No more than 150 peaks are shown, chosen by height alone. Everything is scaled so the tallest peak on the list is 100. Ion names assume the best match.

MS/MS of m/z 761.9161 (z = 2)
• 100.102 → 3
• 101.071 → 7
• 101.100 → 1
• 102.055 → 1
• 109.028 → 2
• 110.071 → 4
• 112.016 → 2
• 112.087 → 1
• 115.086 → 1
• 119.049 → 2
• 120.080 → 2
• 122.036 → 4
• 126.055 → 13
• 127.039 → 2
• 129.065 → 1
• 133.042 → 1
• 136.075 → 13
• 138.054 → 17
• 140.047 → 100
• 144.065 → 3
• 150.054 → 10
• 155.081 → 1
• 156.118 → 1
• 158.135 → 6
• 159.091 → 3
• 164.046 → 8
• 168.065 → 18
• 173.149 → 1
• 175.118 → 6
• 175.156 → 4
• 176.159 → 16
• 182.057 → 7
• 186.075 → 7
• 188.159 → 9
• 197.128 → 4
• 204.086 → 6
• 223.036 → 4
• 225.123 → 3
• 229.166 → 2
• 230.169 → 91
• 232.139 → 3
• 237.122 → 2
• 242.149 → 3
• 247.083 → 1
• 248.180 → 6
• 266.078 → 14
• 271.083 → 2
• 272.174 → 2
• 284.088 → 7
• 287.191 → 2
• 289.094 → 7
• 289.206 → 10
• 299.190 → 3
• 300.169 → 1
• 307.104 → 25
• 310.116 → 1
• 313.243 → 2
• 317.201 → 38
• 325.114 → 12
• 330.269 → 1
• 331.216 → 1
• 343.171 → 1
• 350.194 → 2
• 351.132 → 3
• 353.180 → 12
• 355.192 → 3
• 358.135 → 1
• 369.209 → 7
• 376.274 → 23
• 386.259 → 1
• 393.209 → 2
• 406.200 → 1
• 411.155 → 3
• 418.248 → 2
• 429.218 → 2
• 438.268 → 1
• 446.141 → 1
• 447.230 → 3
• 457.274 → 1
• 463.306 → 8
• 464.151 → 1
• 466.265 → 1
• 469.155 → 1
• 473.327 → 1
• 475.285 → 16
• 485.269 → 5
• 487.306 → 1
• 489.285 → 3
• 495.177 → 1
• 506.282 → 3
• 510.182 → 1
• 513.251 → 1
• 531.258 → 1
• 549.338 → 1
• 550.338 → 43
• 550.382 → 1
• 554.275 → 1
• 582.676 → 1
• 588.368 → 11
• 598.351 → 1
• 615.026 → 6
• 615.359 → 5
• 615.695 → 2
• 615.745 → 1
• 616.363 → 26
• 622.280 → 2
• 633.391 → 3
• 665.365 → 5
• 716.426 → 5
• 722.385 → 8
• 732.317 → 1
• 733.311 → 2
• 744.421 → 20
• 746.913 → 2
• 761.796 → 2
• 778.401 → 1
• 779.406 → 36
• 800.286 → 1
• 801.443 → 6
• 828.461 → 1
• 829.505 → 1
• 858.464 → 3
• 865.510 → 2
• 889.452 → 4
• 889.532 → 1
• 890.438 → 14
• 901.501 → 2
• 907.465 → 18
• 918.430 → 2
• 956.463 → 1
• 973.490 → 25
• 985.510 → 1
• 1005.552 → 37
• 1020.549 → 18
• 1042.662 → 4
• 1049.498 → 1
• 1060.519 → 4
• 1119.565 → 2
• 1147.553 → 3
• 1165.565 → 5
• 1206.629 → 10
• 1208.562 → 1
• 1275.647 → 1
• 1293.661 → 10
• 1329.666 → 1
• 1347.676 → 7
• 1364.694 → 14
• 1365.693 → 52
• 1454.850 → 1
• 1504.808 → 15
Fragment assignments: 376.274 is y1 | 463.306 is y2 | 550.338 is y3 | 665.365 is y4 | 722.385 is y5 | 779.406 is y6 | 907.465 is y7 | 1020.549 is y8 | 1206.629 is y9 | 317.201 is b1 | 616.363 is b3 | 744.421 is b4 | 801.443 is b5 | 858.464 is b6 | 973.490 is b7 | 1060.519 is b8 | 1147.553 is b9 | 353.180 is y5-NH3++ | 889.452 is y7-H2O | 890.438 is y7-NH3 | 485.269 is b2-H2O | 598.351 is b3-H2O | 956.463 is b7-NH3 | 289.206 is a1 | 475.285 is a2 | 588.368 is a3 | 716.426 is a4 | 1119.565 is a9 | 358.135 is int QGGD | 101.071 is immonium Q | 159.091 is immonium W | 230.169 is intact tag
Leading candidate: (tmt)-SWLQGGDSSK(tmt)
Estimated probability: 0.99
Other possibilities: -
Modified residues: a TMT 6/10/11-plex tag on the N-terminus and a TMT 6/10/11-plex tag on K10; Mass error: -1.1 ppm; Share of listed intensity explained: 43%; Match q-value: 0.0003; Order not fixed by the main ion series: none

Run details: The sample is from Nematostella vectensis. Experimental condition: material: decellularized mesoglea (extracellular matrix). The digest was prepared with trypsin. The mass spectrometer was Q Exactive.